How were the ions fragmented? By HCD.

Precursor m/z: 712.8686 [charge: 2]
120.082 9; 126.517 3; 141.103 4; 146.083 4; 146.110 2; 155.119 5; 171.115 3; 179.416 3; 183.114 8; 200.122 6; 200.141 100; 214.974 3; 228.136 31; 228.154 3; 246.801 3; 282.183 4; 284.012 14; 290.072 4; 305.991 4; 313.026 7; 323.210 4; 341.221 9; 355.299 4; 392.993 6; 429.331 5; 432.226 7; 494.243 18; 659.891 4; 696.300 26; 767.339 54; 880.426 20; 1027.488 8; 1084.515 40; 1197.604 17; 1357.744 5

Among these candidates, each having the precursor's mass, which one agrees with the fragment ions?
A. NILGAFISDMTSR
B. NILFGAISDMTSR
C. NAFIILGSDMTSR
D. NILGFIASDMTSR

D, namely NILGFIASDMTSR.

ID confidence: high, 99%
Marked peaks: immonium F (120.082), int. LG (171.115), a2 (200.141), b2 (228.136), b3-H2O (323.210), b3 (341.221), y4 (494.243), y6 (696.300), y7 (767.339), y8 (880.426), y9 (1027.488), y10 (1084.515), y11 (1197.604)